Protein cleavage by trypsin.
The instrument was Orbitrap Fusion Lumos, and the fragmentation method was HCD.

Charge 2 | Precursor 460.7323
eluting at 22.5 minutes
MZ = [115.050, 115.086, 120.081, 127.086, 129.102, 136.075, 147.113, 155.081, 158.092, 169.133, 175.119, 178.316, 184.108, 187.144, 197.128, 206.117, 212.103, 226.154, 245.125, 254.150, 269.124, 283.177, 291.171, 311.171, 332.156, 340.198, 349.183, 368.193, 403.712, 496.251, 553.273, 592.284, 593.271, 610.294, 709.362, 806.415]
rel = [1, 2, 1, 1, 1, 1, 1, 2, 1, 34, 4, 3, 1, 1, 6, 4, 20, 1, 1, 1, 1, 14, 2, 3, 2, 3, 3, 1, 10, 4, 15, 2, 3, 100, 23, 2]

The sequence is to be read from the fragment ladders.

A neutral mass of 919.450 Da follows from the precursor at m/z 460.7323 with charge 2+.

y series from the C-terminal end, starting value H2O + H+ (19.018):
y1 175.119: +156.101 = R
y3 349.183: +174.064 = possibly S + S
y4 496.251: +147.068 = F
y5 553.273: +57.022 = G
y6 610.294: +57.021 = G
y7 709.362: +99.068 = V
y8 806.415: +97.053 = P
The gap from the last y ion to the whole peptide (MH+) is 114.04, which corresponds to possibly N, or G + G

The b ions, taken from the N-terminus, build up from a proton (1.007):
b? 115.050: +114.043 = possibly N, or G + G
b? 212.103: +97.053 = P
b? 311.171: +99.068 = V
b? 368.193: +57.022 = G

These steps get as far as [114.043 Da]PVGGF[174.064 Da]R, leaving the gaps open.

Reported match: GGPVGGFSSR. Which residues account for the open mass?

GG weighs 114.043, for the gap of 114.043.
SS weighs 174.064, for the gap of 174.064.
Whole peptide: calculated 919.451 Da, measured 919.450.

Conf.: 99%
Annotation: 115.050: b2; 120.081: Imm-F; 127.086: int. GP-28; 155.081: int. GP; 158.092: y1-17; 169.133: int. PV-28; 175.119: y1; 184.108: a3; 197.128: int. PV; 212.103: b3; 245.125: y2-17; 254.150: int. GPV; 283.177: a4; 311.171: b4; 332.156: y3-17; 340.198: a5; 349.183: y3; 368.193: b5; 403.712: y8(2+); 496.251: y4; 553.273: y5; 592.284: y6-18; 593.271: y6-17; 610.294: y6; 709.362: y7; 806.415: y8